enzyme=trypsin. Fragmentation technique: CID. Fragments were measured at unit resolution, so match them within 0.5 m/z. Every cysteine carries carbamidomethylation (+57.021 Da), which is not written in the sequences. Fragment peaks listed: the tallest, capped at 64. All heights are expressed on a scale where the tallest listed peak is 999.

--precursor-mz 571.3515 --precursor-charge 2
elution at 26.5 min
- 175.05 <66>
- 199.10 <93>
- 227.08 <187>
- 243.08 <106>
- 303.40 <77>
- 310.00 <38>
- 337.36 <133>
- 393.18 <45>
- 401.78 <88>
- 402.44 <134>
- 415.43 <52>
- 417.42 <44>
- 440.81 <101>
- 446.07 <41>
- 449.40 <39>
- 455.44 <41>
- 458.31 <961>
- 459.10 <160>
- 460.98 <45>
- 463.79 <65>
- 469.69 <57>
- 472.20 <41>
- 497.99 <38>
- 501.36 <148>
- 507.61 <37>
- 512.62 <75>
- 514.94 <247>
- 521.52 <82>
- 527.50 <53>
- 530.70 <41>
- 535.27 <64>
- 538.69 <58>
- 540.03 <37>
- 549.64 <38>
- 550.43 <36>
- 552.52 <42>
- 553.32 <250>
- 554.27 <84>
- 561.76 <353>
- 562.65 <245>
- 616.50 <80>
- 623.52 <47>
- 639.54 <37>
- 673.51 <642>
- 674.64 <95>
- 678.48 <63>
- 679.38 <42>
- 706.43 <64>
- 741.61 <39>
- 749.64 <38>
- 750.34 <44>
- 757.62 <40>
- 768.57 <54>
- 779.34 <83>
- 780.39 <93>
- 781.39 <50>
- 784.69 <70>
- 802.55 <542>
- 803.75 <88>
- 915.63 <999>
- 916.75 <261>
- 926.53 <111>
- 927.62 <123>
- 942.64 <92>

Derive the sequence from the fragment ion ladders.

The uncharged mass of the precursor at m/z 571.3515 (2+) is 1140.688 Da.

From a start of water plus a proton (19.018), the y ions read from the C-terminal end:
y2 303.40: +284.38 = possibly F + H, or H + M(+15.99), or K/Q + R
y3 402.44: +99.04 = V
y4 501.36: +98.92 = V
y5 616.50: +115.14 = D
y6 673.51: +57.01 = G
y7 802.55: +129.04 = E
y8 915.63: +113.08 = L/I
MH+ - last y ion: 226.07 = possibly E + P, or L/I + L/I

Sequence with mass gaps: [226.07]LEGDVV[284.38]. I and L are not distinguished.

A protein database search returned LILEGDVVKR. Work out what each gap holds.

- LI: calculated 226.168, observed 226.07
- KR: calculated 284.196, observed 284.38
Whole peptide: calculated 1140.687 Da, measured 1140.688.

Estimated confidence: 0.99
Fragment annotation:
y2	303.40
y6^2	337.36
y7^2	401.78
y3	402.44
y8^2	458.31
y4	501.36
y9^2	514.94
y5	616.50
b6-H2O	623.52
y6	673.51
y6 13C	674.64
y7	802.55
y7 13C	803.75
y8	915.63
y8 13C	916.75